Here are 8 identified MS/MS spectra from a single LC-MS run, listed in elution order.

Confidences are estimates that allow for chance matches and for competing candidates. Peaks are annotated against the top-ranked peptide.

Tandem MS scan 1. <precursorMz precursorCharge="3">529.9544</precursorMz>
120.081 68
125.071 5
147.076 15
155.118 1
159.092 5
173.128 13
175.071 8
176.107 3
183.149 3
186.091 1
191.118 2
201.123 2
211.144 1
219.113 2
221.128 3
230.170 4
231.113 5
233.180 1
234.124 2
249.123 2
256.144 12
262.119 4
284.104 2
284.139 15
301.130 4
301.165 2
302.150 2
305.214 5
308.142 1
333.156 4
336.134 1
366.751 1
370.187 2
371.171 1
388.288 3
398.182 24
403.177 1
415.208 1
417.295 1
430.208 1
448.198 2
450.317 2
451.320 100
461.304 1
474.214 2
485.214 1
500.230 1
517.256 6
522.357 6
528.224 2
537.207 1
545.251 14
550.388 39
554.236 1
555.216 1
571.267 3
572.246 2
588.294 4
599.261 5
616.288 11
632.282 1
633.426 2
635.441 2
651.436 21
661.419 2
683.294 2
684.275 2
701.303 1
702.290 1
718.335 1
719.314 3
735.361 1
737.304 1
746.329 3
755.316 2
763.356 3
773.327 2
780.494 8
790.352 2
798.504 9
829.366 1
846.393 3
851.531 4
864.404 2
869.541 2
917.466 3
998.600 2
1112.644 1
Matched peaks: 120.081 immonium F, 147.076 a2, 159.092 immonium W, 173.128 internal TV-CO, 175.071 b2, 191.118 internal FA-CO, 201.123 internal TV, 219.113 internal FA, 221.128 internal FT-CO, 231.113 internal FT-H2O, 234.124 internal NF-CO, 249.123 internal FT, 256.144 internal PW-CO, 262.119 internal NF, 284.139 internal PW, 301.130 internal WN, 305.214 tag ion, 333.156 internal NFA, 371.171 internal SPW, 398.182 internal PWN, 448.198 internal WNF, 451.320 y1, 485.214 internal SPWN, 545.251 internal PWNF, 550.388 y2, 554.236 b5-H2O, 555.216 b5-NH3, 572.246 b5, 616.288 internal PWNFA, 633.426 y3-H2O, 651.436 y3, 701.303 b6-H2O, 702.290 b6-NH3, 719.314 b6, 763.356 internal PWNFAF, 773.327 b7-NH3, 780.494 y4-H2O, 790.352 b7, 798.504 y4, 851.531 y5-H2O, 869.541 y5, 998.600 y6-H2O, 1112.644 y7-H2O
Potential peptides:
1. SSPWNFAFTVK(tmtpro)	very high, 99%
Modifications: a TMTpro tag on K11
Taxon: Rattus norvegicus

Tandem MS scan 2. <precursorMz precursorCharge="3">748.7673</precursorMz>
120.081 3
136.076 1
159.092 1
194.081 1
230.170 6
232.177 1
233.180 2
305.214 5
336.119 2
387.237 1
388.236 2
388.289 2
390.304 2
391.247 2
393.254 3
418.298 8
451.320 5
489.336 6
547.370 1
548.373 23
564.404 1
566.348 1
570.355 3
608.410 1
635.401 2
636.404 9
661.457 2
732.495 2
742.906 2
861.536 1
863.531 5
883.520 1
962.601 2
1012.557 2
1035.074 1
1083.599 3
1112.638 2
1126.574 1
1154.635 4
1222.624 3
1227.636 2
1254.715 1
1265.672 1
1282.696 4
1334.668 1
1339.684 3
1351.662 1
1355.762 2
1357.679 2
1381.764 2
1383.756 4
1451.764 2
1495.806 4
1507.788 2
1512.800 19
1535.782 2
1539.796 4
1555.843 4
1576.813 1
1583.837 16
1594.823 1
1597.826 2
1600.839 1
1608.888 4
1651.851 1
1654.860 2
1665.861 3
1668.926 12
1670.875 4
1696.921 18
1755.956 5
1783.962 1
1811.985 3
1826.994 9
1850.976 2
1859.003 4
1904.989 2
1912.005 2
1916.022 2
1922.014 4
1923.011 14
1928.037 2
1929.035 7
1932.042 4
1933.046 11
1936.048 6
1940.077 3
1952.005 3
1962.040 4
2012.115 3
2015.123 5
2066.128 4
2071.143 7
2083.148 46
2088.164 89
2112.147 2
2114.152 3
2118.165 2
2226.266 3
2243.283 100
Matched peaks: 120.081 immonium F, 305.214 tag ion, 390.304 a1, 418.298 b1, 451.320 y1, 489.336 b2, 548.373 y2, 608.410 a3, 636.404 b3, 661.457 y3, 732.495 y4, 861.536 y5, 863.531 b5, 962.601 b6, 1012.557 y6, 1083.599 y7, 1154.635 y8, 1265.672 y9-NH3, 1282.696 y9, 1355.762 a10, 1381.764 y10, 1383.756 b10, 1495.806 y11, 1512.800 b11, 1555.843 a12, 1583.837 b12, 1608.888 y12, 1668.926 a13, 1696.921 b13, 1755.956 y13, 1826.994 y14
Potential peptides:
1. (tmtpro)-LAFLNVQAAEEALPK(tmtpro) with a sodium ion in place of a proton (+21.982 Da) (unlocalised)	high, 90%
Taxon: Rattus norvegicus

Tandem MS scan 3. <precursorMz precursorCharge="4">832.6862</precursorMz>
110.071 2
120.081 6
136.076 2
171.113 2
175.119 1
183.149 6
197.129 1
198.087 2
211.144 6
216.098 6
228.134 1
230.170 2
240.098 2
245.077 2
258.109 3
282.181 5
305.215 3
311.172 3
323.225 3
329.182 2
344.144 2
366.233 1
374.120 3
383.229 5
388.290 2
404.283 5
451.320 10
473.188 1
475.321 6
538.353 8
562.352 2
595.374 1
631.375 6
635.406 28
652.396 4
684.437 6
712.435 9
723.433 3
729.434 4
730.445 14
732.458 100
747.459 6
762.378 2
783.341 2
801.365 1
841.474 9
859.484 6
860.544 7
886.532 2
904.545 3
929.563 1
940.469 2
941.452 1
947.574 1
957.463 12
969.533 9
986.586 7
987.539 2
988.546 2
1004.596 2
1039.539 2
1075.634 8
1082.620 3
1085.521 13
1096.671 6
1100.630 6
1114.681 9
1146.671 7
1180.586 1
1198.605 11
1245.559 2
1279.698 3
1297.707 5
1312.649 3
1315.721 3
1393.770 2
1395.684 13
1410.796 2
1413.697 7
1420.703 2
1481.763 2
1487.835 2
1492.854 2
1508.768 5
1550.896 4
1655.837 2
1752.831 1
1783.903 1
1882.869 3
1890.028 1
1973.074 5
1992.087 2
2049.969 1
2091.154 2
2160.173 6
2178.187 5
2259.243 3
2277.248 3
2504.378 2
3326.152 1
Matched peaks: 183.149 internal PL-CO, 198.087 internal NT-H2O, 211.144 internal PL, 216.098 internal NT, 228.134 internal LN, 240.098 internal EQ-H2O, 245.077 internal ED, 258.109 internal EQ, 282.181 internal PLA, 305.215 tag ion, 311.172 internal LNT-H2O, 329.182 internal LNT, 344.144 internal DEV, 374.120 internal EDE, 383.229 internal PLAT, 404.283 b1, 451.320 y1, 473.188 internal EDEV, 475.321 b2, 538.353 y2, 562.352 b3, 631.375 b4-H3PO4, 635.406 y3, 730.445 b5-H3PO4, 732.458 y4, 859.484 b6-H3PO4, 886.532 y6-H2O, 904.545 y6, 957.463 b6, 987.539 b7-H3PO4, 988.546 b7-H3PO4 13C, 1085.521 b7, 1096.671 y8-H2O, 1100.630 b8-H3PO4, 1114.681 y8, 1180.586 b8-H2O, 1198.605 b8, 1312.649 b9, 1315.721 b10-H3PO4, 1395.684 b10-H2O, 1413.697 b10, 1508.768 b11-H2O, 1655.837 b12, 1752.831 b13-H2O, 1882.869 b14-NH3
Potential peptides:
1. (tmtpro)-VASS(ph)VEQLNTIEDEVSQPLATPPSK(tmtpro)	high, 95%
Modifications: a TMTpro tag on the N-terminus, phosphorylation on S4 and a TMTpro tag on K25
Taxon: Rattus norvegicus

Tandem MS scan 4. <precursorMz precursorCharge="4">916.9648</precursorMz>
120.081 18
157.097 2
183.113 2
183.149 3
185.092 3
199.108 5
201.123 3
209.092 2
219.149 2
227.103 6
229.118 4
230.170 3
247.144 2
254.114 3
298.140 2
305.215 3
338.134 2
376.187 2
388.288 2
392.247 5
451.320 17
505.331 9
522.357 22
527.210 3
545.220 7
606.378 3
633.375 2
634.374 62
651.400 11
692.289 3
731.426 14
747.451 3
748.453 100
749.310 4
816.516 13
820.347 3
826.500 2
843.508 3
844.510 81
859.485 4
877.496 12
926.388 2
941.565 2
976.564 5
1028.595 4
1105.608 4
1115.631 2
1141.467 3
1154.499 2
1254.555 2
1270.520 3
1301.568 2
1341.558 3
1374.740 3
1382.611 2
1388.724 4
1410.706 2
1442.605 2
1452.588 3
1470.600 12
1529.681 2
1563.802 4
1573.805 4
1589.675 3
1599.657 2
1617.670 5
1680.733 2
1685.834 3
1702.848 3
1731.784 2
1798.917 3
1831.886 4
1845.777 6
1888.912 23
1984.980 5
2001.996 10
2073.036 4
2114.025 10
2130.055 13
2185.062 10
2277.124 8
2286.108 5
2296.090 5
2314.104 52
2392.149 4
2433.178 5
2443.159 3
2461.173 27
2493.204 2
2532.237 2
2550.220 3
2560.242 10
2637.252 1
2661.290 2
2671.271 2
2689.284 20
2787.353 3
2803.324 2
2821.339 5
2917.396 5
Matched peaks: 120.081 immonium F, 157.097 internal PS-CO, 185.092 internal PS, 199.108 internal EP-CO, 201.123 internal VE-CO, 209.092 internal EP-H2O, 219.149 internal FV-CO, 227.103 internal EP, 229.118 internal VE, 247.144 internal FV, 298.140 internal PEA, 305.215 tag ion, 376.187 internal FVE, 392.247 b1, 451.320 y1, 505.331 b2, 522.357 y2, 527.210 internal E(na)FVE, 545.220 internal PSSGTD, 606.378 a3, 634.374 b3, 651.400 y3, 731.426 b4, 748.453 y4, 816.516 a5, 826.500 b5-H2O, 844.510 b5, 859.485 y5-H2O, 877.496 y5, 941.565 b6, 976.564 y6, 1028.595 b7, 1105.608 y7, 1115.631 b8, 1388.724 b11, 1573.805 y11, 1685.834 y12-NH3, 1702.848 y12, 1831.886 y13, 1888.912 y14, 1984.980 y15-NH3, 2001.996 y15, 2073.036 y16, 2130.055 y17, 2277.124 y18, 2286.108 a20, 2296.090 b20-H2O, 2314.104 b20, 2392.149 y19, 2433.178 a21, 2443.159 b21-H2O, 2461.173 b21, 2493.204 y20, 2532.237 a22, 2550.220 y21, 2560.242 b22, 2637.252 y22, 2661.290 a23, 2671.271 b23-H2O, 2689.284 b23, 2803.324 y24-H2O, 2821.339 y24, 2917.396 b25
Potential peptides:
1. (tmtpro)-SLEPLPSSGTDFGALGEEAEFVEVEPEAK(tmtpro) and a sodium ion in place of a proton (+21.982 Da), position not fixed by the fragments	high, 90%
Taxon: Rattus norvegicus

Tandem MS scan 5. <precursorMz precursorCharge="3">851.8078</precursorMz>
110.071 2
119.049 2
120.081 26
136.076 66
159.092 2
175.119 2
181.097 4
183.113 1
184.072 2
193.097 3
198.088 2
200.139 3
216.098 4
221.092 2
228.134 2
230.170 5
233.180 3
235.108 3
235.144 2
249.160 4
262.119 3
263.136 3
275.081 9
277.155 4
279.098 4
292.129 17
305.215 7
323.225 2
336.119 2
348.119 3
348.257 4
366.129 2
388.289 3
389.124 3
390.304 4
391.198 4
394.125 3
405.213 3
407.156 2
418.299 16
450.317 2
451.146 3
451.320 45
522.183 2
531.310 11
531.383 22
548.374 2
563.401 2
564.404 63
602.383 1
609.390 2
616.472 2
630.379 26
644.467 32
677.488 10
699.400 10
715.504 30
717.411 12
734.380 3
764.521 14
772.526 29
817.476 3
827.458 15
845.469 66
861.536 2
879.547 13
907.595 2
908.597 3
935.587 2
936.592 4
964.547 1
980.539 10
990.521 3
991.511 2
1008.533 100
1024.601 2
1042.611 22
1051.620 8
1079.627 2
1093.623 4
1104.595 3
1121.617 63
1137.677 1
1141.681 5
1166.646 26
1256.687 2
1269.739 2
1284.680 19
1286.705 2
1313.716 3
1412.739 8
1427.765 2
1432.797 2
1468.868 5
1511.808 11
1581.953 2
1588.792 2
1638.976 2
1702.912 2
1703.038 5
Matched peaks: 136.076 immonium Y, 198.088 internal SQ-H2O, 200.139 internal QV-CO, 216.098 internal SQ, 228.134 internal QV, 249.160 internal YI-CO, 277.155 internal YI, 279.098 internal YD, 292.129 internal QY, 305.215 tag ion, 348.119 internal YDS-H2O, 366.129 internal YDS, 391.198 internal YQV, 405.213 internal QYI, 451.320 y1, 531.310 b2, 564.404 y2, 602.383 a3, 630.379 b3, 677.488 y3, 699.400 b4-H2O, 717.411 b4, 764.521 y4, 817.476 a5, 827.458 b5-H2O, 845.469 b5, 861.536 y5-H2O, 879.547 y5, 980.539 a6, 990.521 b6-H2O, 991.511 b6-NH3, 1008.533 b6, 1024.601 y6-H2O, 1042.611 y6, 1093.623 a7, 1104.595 b7-NH3, 1121.617 b7, 1141.681 y7, 1256.687 a8, 1269.739 y8, 1284.680 b8, 1412.739 b9, 1432.797 y9, 1511.808 b10
Potential peptides:
1. (tmtpro)-PEVSQYIYQVYDSILK(tmtpro)	very high, 99%
Modifications: a TMTpro tag on the N-terminus and a TMTpro tag on K16
Taxon: Rattus norvegicus

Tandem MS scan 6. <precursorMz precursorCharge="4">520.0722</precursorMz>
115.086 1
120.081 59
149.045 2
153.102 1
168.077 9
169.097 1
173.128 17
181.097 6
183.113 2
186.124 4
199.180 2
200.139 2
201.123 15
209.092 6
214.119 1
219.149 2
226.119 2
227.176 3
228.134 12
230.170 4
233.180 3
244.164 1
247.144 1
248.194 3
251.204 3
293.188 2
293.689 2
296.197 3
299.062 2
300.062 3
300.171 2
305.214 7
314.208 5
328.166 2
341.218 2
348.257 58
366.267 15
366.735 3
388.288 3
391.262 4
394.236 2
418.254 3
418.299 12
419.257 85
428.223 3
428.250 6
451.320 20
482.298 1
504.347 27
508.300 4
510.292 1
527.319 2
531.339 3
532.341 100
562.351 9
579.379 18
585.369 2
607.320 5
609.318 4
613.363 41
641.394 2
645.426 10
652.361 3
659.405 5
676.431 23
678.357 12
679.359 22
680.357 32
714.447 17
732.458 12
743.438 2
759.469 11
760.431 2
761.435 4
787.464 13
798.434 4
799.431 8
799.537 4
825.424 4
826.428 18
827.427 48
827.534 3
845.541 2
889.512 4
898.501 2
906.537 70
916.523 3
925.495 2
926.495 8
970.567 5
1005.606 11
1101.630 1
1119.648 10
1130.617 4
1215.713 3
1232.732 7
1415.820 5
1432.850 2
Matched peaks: 120.081 immonium F, 153.102 internal T(-h2o)P-CO, 173.128 internal IS-CO, 181.097 internal T(-h2o)P, 183.113 internal IS-H2O, 186.124 internal NV-CO, 199.180 internal II-CO, 200.139 internal LN-CO, 201.123 internal IS, 214.119 internal NV, 219.149 internal VF-CO, 226.119 internal PQ, 227.176 internal II, 228.134 internal LN, 247.144 internal VF, 296.197 internal IIS-H2O, 305.214 tag ion, 314.208 internal IIS, 328.166 internal FT(-h2o)P, 341.218 internal LLN, 391.262 a1, 419.257 b1, 428.250 internal SLLN, 451.320 y1, 504.347 a2, 532.341 b2, 562.351 y2-NH3, 579.379 y2, 645.426 b3, 659.405 y3-NH3, 676.431 y3, 714.447 b4-H2O, 732.458 b4, 759.469 y4, 827.534 b5-H2O, 845.541 b5, 889.512 y5-NH3, 906.537 y5, 1005.606 y6, 1101.630 y7-H2O, 1119.648 y7, 1215.713 y8-NH3, 1232.732 y8, 1415.820 y10-NH3, 1432.850 y10
Potential peptides:
1. (tmtpro)-NIISLLNVFT(-h2o)PQK(tmtpro)	high, 90%
Modifications: a TMTpro tag on the N-terminus, dehydration on T10 and a TMTpro tag on K13

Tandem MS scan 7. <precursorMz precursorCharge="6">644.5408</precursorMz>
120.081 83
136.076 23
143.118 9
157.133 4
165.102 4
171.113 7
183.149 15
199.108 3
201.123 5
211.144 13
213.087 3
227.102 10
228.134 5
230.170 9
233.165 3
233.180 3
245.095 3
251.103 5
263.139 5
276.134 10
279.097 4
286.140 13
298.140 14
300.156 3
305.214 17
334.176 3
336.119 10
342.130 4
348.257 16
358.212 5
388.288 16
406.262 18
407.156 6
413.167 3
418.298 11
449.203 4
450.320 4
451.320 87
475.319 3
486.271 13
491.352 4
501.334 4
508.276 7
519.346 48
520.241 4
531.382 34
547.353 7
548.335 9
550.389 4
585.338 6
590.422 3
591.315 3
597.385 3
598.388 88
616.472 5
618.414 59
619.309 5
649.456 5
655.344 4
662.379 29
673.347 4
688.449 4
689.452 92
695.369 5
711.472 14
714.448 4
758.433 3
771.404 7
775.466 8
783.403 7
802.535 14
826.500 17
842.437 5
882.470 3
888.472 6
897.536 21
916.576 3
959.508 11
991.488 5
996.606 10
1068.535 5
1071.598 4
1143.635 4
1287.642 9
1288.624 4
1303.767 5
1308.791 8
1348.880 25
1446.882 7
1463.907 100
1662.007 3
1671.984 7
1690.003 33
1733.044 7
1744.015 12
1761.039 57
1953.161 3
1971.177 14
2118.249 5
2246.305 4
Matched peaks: 120.081 immonium F, 136.076 immonium Y, 143.118 internal VA-CO, 171.113 internal VA, 183.149 internal PI-CO, 199.108 internal PE-CO, 211.144 internal PI, 213.087 internal DP, 227.102 internal PE, 228.134 internal IN, 251.103 internal DY-CO, 276.134 internal FQ, 279.097 internal DY, 286.140 internal VAD, 298.140 internal PEA, 300.156 internal ADL, 305.214 tag ion, 334.176 internal YGI, 336.119 internal DYG, 342.130 internal DPE, 358.212 internal PIF, 406.262 b1, 407.156 internal ADYG, 413.167 internal DPEA, 449.203 internal VADY, 451.320 y1, 486.271 internal PIFQ, 491.352 a2, 501.334 b2-H2O, 508.276 internal PEAPI, 519.346 b2, 547.353 internal NK(tmtpro), 548.335 internal K(tmtpro)D, 585.338 internal PIFQV, 590.422 a3, 598.388 y2, 618.414 b3, 655.344 internal PEAPIF, 662.379 internal NK(tmtpro)D, 689.452 b4, 711.472 y3, 775.466 internal INK(tmtpro)D, 802.535 b5, 826.500 y4, 897.536 y5, 916.576 b6, 996.606 y6, 1348.880 b7, 1446.882 b8-NH3, 1463.907 b8, 1662.007 a10, 1671.984 b10-H2O, 1690.003 b10, 1733.044 a11, 1744.015 b11-NH3, 1761.039 b11, 1953.161 b13-H2O, 1971.177 b13, 2118.249 b14, 2246.305 b15
Potential peptides:
1. (tmtpro)-TIVAINK(tmtpro)DPEAPIFQVADYGIVADLFK(tmtpro) picked at isotope +2	very high, 99%
Modifications: a TMTpro tag on the N-terminus, a TMTpro tag on K7 and a TMTpro tag on K27
Taxon: Rattus norvegicus

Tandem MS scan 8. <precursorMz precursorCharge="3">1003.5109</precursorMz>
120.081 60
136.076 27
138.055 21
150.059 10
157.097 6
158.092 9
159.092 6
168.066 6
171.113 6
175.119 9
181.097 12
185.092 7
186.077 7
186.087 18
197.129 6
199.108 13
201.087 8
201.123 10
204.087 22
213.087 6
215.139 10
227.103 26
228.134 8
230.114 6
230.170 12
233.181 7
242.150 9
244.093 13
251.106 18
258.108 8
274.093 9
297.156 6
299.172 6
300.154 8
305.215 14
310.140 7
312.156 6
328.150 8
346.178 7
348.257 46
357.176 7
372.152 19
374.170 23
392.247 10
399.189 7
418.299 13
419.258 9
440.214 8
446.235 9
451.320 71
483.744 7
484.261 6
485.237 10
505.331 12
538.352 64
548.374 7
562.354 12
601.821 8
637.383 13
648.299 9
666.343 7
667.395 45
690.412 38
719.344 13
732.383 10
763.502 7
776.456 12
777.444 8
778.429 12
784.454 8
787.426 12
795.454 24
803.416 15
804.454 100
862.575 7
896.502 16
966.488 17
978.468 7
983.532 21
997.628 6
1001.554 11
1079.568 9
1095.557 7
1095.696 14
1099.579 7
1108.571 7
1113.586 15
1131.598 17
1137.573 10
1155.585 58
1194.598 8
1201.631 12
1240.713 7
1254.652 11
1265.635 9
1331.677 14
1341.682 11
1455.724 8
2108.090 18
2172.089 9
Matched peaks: 120.081 immonium F, 136.076 immonium Y, 158.092 a2, 186.087 b2, 258.108 internal AAD, 299.172 internal LQG, 300.154 internal ADL, 305.215 tag ion, 372.152 b4, 451.320 y1, 485.237 b5, 538.352 y2, 648.299 b6, 667.395 y3, 777.444 y4-H2O, 778.429 y4-NH3, 795.454 y4, 896.502 y5, 983.532 y6, 1108.571 b10, 1137.573 y8-H2O, 1155.585 y8, 1254.652 y9, 1341.682 y10, 1455.724 y11
Potential peptides:
1. NAADLYFSLLQGFINSVGDSTQESK(tmtpro)	very high, 99%
Modifications: a TMTpro tag on K25
Taxon: Rattus norvegicus

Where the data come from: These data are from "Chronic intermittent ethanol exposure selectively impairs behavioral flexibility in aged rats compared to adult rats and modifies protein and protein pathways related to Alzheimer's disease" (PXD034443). Organism: Rattus norvegicus. Recorded for this sample: material: hippocampus; time: young adult (8 weeks old at start); tmt mix: ethanol gavage and water gavage rats; fraction: 13. Proteolytic enzyme: trypsin. Instrument of acquisition: Q Exactive HF.